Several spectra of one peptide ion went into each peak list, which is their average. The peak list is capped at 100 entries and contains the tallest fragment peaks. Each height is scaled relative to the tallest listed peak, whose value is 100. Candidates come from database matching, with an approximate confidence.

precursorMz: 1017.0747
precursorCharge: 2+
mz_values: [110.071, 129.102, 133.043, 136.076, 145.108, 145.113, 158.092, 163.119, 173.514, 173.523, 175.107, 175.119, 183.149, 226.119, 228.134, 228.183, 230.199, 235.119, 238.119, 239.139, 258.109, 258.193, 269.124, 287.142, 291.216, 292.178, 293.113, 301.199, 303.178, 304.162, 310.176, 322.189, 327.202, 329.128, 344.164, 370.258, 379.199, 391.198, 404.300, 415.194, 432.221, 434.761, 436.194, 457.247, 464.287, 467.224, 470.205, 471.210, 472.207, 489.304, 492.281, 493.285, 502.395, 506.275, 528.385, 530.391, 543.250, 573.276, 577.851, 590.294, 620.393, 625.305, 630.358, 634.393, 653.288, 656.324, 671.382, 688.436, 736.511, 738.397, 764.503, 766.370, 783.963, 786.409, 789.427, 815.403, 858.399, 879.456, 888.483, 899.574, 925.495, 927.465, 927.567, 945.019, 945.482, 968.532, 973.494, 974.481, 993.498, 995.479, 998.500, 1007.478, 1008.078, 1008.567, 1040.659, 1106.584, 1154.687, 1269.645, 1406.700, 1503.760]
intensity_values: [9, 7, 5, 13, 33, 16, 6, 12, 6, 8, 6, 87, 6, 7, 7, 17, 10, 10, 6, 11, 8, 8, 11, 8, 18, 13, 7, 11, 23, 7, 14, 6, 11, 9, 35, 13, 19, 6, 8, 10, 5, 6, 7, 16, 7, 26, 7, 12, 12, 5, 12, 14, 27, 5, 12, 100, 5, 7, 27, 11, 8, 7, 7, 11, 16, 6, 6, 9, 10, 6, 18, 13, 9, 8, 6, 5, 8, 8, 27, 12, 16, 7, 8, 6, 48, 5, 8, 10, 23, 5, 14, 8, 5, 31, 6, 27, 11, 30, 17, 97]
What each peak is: 175.119 y_1+ +R, 304.162 y_2+ +E, 467.224 y_3+ +Y, 653.288 y_5+ +GE, 766.370 y_6+ +L, 879.456 y_7+ +I, 993.498 y_8+ +N, 1106.584 y_9+ +L, 1269.645 y_10+ +Y, 1406.700 y_11+ +H, 1503.760 y_12+ +P, 888.483 y_13++ +K[+144.1021], 258.193 b_1+ +[+144.1021]-L, 530.391 b_2+ +K[+144.1021], 764.503 b_4+ +PH, 927.567 b_5+ +Y, 1040.659 b_6+ +L, 1154.687 b_7+ +N, 577.851 b_7++, 634.393 b_8++ +I, 783.963 b_11++ +LGE, 158.092 y_1-NH3+, 230.199 a_1+, 502.395 a_2+, 736.511 a_4+, 899.574 a_5+, 1008.078 precursor-H2O++, 1008.567 precursor-NH3++, 228.134 int(LN), 235.119 int(PH), 293.113 int(EY), 370.258 int(K[+144.1021]P), 391.198 int(YLN), 625.305 int(PHYLN), 738.397 int(PHYLNI), 110.071 immonium H, 136.076 immonium Y, 145.108 intact tag
ID: [+144.1021]-LK[+144.1021]PHYLNILGEYER, almost certain
Molecular formula: C89[13C]6H149N23[15N]2O24; Calculated mass: 2032.1349 Da; Bonds covered: 12 of 13

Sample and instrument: The sample under study is from Plasmodium falciparum. Precursors were fragmented using HCD.